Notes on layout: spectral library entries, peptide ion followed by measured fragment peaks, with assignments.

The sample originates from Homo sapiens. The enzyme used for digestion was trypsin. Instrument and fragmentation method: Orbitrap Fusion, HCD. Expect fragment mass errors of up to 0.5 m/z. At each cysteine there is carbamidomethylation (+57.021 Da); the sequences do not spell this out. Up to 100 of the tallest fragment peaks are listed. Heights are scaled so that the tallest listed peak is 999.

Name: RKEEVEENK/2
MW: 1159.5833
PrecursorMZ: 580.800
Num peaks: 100
129.06 406 a1 or y1-18
129.97 492
136.15 180
143.01 89
147.00 999 y1
155.10 108
157.07 163
159.04 94
173.13 252
175.03 92
183.00 88
185.13 83
187.11 607
199.16 139
201.15 235
215.06 234
218.09 428
228.20 80
241.06 77
258.11 134
261.26 100 y2
266.15 97
284.08 90
285.22 107 b2
300.61 82
319.14 80
322.09 146
355.12 123
372.17 105
375.22 91
385.22 111
386.22 157 a3 or b6^2+
387.01 185
390.19 97 y3
405.21 91
414.18 109 b3
421.85 148
454.38 135
459.64 79
463.37 575
472.90 180
476.97 148
484.95 203
493.97 357
502.39 85
503.31 78
514.96 89
515.95 89
517.07 83
531.44 103
532.46 90
541.33 140
543.35 137 b4
544.12 78
545.23 81
562.23 77
563.28 154
571.76 243 parent-18^2+
572.94 127
574.35 98
575.28 138
600.40 505
601.35 170
614.45 90
625.01 79
642.40 422 b5
643.32 137 b5 isotope
681.70 83
687.29 88
743.46 80 a6
747.55 306 y6
748.45 147 y6 isotope
756.45 193
759.34 93
760.45 120
771.47 567 b6
772.34 218 b6 isotope
797.44 112
812.64 77
813.47 105
814.45 82
818.40 201
842.47 425
843.38 158
876.46 234 y7
877.55 104 y7 isotope
899.42 131
915.72 130
925.53 304
926.51 127
943.45 460
944.42 179
947.46 682
948.48 151
960.48 123
970.45 114
986.54 347
987.58 215
1014.56 826 b8
1015.52 239 b8 isotope
Est. probability: 99%

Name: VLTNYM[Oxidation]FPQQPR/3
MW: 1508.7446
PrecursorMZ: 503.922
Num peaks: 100
120.23 205 F immonium
121.16 69
129.09 229
130.13 74
136.10 186 Y immonium
147.14 101
157.08 220 y1-18
171.09 67
173.09 120
175.04 119 y1
185.14 405 a2
186.05 68
187.07 96
199.11 62
213.15 161 b2
216.14 110
217.05 65
219.09 123
226.05 64
235.08 60
263.11 76
272.14 217 y2
303.13 61
304.38 68
311.19 71
313.26 401 y5^2+
314.28 67
329.19 62
354.26 72
361.13 63
379.17 120
383.31 85
389.15 76
394.44 67
400.24 163 y3
401.11 92
410.42 62
416.52 110
419.01 74
428.29 71 b4
434.38 67
460.31 76 y7^2+
469.49 116
472.51 62
484.34 74
487.20 97
488.64 74
490.33 62
495.58 134
509.22 69
511.30 121 y4-17
515.28 70
516.40 70
526.18 62
528.30 179 y4
529.37 66 y4 isotope
541.94 69 y8^2+
543.40 69
547.51 78
556.56 66
557.28 62
563.35 90 a5
567.13 67
573.40 104
574.39 93
579.18 73
591.36 144 b5
592.35 108
596.44 117
608.55 64
609.41 65
613.37 63
616.30 64
617.44 102
623.16 61
625.35 999 y5
626.35 485 y5 isotope
627.45 120
628.39 144
629.44 147
630.49 107
631.59 185
632.42 141
639.29 69
642.48 74
643.35 75
654.51 101
656.40 80
662.37 68
664.11 743
668.95 93
674.46 107
705.39 104
720.71 144
738.33 61 b6
772.44 256 y6
773.43 234
780.47 79
841.42 77
919.46 77 y7
Est. probability: 99%